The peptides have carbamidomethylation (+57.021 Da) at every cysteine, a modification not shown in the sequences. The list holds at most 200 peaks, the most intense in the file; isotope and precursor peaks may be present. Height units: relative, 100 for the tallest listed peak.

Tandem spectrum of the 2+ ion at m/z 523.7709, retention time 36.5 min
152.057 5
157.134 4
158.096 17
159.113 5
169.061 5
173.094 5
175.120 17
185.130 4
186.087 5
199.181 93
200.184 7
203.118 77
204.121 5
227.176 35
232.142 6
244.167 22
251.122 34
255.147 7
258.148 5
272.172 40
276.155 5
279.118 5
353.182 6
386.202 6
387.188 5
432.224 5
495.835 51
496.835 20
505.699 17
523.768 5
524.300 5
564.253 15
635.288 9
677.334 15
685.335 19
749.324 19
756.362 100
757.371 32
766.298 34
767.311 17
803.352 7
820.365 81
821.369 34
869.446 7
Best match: IIANSM[+15.9949]EPR
Confidence in the match: 0.90
Error: +4.4 ppm
Explained intensity: 54%
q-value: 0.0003
Protein: Xanthine dehydrogenase family protein, large subunit (SPO3019, Q5LP33)
Protein positions: 192-200
Organism: Ruegeria pomeroyi
Residues the ladder does not order: S5-E7
Peak labels: y7-CH4SO 756.362, a2 199.181, y7 820.365, y2 272.172, b2 227.176, y7 M+1 821.369, y7-CH4SO M+1 757.371, y6 749.324, y1 175.120, y5 635.288, a2 M+1 200.184, y8-CH4SO 869.446, y2-NH3 255.147, IANS internal 386.202, precursor++ 523.768

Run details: Organisms in this study: Alteromonas macleodii and Ruegeria pomeroyi DSS-3. Sample details: strain: DSS-3; material: cells; medium: acetate. The protease here was trypsin. MS/MS acquired on Orbitrap Fusion.